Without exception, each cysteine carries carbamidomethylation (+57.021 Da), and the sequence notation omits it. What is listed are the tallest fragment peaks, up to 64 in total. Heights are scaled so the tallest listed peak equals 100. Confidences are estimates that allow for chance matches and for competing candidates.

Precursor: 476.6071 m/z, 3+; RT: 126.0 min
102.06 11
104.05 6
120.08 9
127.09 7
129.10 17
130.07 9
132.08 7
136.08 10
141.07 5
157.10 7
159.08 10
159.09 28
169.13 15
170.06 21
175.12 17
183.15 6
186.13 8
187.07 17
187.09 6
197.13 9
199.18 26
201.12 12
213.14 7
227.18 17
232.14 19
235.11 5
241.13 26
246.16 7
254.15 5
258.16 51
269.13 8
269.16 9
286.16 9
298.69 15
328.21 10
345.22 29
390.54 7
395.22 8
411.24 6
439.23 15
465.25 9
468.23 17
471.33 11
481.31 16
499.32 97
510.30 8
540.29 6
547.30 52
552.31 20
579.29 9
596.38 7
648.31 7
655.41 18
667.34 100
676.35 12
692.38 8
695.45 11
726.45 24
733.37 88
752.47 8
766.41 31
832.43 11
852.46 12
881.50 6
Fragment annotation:
102.06 imm(E)
104.05 imm(M)
175.12 y1
232.14 y2
254.15 int(PVG)
298.69 b6 2+
345.22 y3
465.25 y9 2+
471.33 a5
481.31 b5-H2O
499.32 b5
547.30 y5
596.38 b6
676.35 y6
695.45 b7
733.37 y7
752.47 b8
832.43 y8
881.50 b9
Likeliest peptide: KIASVPVGEAMLGR, 0.99
Calculated monoisotopic mass: 1426.7966 Da; Precursor error: +2.0 ppm; Measured neutral mass: 1426.799 Da

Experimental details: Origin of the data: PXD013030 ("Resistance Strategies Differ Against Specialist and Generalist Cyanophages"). Recorded for this sample: organism: Synechococcus; treatment: cyanophage infection. Digestion enzyme: trypsin. The peptide ions were fragmented by HCD; the mass spectrometer was Q Exactive.